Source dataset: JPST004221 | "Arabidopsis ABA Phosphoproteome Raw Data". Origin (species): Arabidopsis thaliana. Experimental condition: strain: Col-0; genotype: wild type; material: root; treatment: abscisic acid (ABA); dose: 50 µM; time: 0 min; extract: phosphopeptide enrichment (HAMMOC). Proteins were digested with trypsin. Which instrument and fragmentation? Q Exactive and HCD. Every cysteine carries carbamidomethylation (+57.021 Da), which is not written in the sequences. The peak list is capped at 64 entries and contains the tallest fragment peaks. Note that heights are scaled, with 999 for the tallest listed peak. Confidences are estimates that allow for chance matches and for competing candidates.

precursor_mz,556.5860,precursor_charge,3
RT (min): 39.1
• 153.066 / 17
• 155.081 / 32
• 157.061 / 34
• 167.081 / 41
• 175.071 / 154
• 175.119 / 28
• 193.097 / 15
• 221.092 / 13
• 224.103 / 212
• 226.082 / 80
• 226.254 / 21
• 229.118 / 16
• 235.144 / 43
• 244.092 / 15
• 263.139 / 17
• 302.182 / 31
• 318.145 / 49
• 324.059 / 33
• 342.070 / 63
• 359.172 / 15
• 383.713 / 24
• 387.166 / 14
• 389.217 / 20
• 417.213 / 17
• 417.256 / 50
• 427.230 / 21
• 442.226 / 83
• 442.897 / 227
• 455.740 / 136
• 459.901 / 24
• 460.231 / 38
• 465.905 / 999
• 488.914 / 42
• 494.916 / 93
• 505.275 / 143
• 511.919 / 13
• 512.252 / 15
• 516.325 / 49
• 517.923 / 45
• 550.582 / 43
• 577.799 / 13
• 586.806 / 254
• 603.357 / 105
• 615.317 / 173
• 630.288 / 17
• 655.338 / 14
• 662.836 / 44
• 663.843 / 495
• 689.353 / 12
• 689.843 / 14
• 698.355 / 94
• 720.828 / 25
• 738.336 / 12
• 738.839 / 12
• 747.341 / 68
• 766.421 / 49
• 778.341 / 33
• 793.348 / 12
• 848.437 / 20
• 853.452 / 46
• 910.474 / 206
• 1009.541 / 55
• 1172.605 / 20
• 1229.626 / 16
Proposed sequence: SSS[Phospho]PGYVGSYSVNKR
Probability: 99%
Theoretical neutral mass: 1666.7352 Da | Precursor mass error: +0.6 ppm | Cleavages seen: 12 of 14 | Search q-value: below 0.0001 | Observed mass: 1666.736 Da | Order not shown by the fragments: N13-K14
What each peak is:
y12²⁺: 663.843
y10²⁺: 586.806
y12³⁺: 442.897
y8: 910.474
y11²⁺: 615.317
b2: 175.071
y9²⁺: 505.275
y8²⁺: 455.740
y5: 603.357
y13-H3PO4²⁺: 698.355
y13²⁺: 747.341
b3: 342.070
y9: 1009.541
y3: 417.256
internal PGY: 318.145
y6: 766.421
y4: 516.325
y7: 853.452
internal YV-CO: 235.144
parent-H2O³⁺: 550.582
b2-H2O: 157.061
b3-H2O: 324.059
internal PG: 155.081
y5²⁺: 302.182
y1: 175.119
y6²⁺: 383.713
y7²⁺: 427.230
y10: 1172.605
internal YV: 263.139
internal PGYV: 417.213
y11: 1229.626
internal GY-CO: 193.097
b3-H3PO4: 244.092
internal GY: 221.092
y10-H2O²⁺: 577.799
y13-H2O²⁺+i: 738.839
y13-H2O²⁺: 738.336